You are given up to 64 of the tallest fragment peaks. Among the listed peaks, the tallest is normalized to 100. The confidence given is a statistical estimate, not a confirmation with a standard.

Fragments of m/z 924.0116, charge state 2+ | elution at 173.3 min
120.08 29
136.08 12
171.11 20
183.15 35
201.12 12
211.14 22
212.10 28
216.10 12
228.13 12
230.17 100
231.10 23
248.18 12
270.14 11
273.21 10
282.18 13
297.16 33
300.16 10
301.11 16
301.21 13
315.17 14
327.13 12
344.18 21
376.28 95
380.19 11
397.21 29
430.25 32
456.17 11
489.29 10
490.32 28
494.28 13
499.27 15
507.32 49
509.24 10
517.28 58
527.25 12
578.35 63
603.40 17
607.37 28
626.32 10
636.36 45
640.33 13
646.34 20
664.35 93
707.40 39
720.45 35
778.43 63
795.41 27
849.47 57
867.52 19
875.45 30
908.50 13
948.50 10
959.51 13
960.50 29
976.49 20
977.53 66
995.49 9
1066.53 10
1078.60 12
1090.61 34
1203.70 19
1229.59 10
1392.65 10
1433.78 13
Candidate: VAGSVTELIQAAEAMK(tmt)
Confidence: high
Molecular formula: C77[13C]4H140N19[15N]O26S
Calculated monoisotopic mass: 1846.0073 Da
Mass error: +0.7 ppm
Share of listed intensity explained: 46%
Bonds covered: 13 of 15
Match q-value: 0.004
Source protein: Talin-1 (TLN1, Q9Y490)
Species: Homo sapiens
Observed mass: 1846.009 Da
Order not fixed by the main ion series: V1-A2, T6-E7
Interpreted peaks:
171.11	b2
216.10	internal AGS
228.13	b3
230.17	whole tag
297.16	b4-H2O
315.17	b4
344.18	internal TEL
376.28	y1
507.32	y2
578.35	y3
626.32	b7-H2O
707.40	y4
778.43	y5
849.47	y6
959.51	y7-H2O
960.50	y7-NH3
977.53	y7
1090.61	y8
1203.70	y9
1433.78	y11

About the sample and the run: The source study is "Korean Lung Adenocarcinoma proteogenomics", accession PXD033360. Sample origin: Homo sapiens. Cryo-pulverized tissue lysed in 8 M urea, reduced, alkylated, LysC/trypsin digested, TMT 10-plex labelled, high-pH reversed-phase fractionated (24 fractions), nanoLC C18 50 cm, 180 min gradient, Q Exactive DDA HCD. Conditions of this sample: material: lung tissue; clinical group: never-smoker lung adenocarcinoma without EGFR or ALK alteration; extract: tryptic peptides, high-pH reversed-phase fraction, global proteome; fraction: 18. The peptides come from proteins digested with trypsin. The peptide ions were fragmented by HCD; the mass spectrometer was Q Exactive.